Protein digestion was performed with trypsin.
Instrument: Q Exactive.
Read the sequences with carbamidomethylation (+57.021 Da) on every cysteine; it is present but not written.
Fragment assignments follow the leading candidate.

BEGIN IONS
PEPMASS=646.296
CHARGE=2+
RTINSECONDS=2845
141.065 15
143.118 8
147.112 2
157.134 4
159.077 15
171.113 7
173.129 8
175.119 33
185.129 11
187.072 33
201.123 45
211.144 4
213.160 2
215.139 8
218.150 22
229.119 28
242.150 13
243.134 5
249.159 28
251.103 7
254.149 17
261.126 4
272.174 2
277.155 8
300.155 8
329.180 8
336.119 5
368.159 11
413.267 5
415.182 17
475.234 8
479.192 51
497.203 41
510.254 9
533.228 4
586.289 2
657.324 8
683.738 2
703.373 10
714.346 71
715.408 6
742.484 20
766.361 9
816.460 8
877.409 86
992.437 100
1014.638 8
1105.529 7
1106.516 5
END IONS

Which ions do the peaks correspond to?
y(1) +K 147.112; y(2) +A 218.150; y(4) +YE 510.254; y(5) +F 657.324; y(6) +G 714.346; y(7) +Y 877.409; y(8) +D 992.437; y(9) +I 1105.529; b(2) +AN[+0.9840] 187.072; b(3) +I 300.155; b(4) +D 415.182; y(2)-NH3 201.123; y(3)-H2O 329.180; a(2) 159.077; internal N[+0.9840]I 229.119; internal DYG 336.119; internal YGF 368.159; internal GFYE 497.203

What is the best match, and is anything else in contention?
AN[+0.9840]IDYGFYEAK
Conf.: 0.98

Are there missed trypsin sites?
None.

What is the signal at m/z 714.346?
The peak at m/z 714.346 is y(6): the last 6 residues (GFYEAK), charge 1+.

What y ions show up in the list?
y1, y2, y4, y5, y6, y7, y8 and y9.

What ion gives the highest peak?
m/z 992.437 corresponds to y(8), i.e. the last 8 residues (DYGFYEAK), charge 1+.